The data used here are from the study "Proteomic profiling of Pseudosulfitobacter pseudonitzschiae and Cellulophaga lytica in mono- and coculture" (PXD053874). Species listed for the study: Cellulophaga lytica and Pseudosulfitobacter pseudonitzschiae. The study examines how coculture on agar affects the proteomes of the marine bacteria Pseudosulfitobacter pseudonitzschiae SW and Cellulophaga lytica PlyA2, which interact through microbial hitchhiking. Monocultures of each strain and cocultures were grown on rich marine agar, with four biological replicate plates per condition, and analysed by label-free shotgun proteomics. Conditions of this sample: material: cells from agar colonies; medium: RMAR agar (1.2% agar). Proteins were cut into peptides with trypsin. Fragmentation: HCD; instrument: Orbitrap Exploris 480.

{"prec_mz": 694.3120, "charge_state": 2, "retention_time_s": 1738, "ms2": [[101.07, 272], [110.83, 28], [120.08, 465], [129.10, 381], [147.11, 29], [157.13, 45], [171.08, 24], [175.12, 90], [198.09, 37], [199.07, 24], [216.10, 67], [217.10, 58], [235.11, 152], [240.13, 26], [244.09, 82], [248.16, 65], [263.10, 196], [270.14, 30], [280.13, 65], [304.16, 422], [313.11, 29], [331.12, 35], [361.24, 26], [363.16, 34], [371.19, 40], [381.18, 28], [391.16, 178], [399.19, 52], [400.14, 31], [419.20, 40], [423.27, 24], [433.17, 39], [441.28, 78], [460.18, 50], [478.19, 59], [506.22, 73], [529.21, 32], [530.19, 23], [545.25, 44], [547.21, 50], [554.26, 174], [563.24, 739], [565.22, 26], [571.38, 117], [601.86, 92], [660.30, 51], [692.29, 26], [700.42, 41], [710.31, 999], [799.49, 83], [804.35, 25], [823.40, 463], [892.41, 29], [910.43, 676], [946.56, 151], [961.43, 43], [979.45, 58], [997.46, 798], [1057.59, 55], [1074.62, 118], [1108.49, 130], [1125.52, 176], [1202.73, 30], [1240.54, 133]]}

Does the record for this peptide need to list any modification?
No.

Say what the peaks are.
175.12 [y1], 304.16 [y2], 506.22 [y4], 563.24 [y5], 710.31 [y6], 823.40 [y7], 910.43 [y8], 997.46 [y9], 1125.52 [y10], 1240.54 [y11], 263.10 [b2], 391.16 [b3], 478.19 [b4], 565.22 [b5], 892.41 [y8-H2O], 979.45 [y9-H2O], 1108.49 [y10-NH3], 554.26 [y10-H2O++], 460.18 [b4-H2O], 547.21 [b5-H2O], 660.30 [b6-H2O], 235.11 [a2], 363.16 [a3], 198.09 [int(QS-H2O)], 216.10 [int(QS)], 244.09 [int(DQ)], 313.11 [int(DQS-H2O)], 331.12 [int(DQS)], 101.07 [imm(Q)], 120.08 [imm(F)]

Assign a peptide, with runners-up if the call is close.
FDQSSLFGSDER, 99%

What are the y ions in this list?
y1, y2, y4, y5, y6, y7, y8, y9, y10 and y11.

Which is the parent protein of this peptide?
TonB-dependent receptor plug (Celly_2141, F0REY7, Cellulophaga lytica), residues 607 to 618.

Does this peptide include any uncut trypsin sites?
No missed cleavages.

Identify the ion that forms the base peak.
m/z 710.31 = y6; the last 6 residues (FGSDER), charge 1+.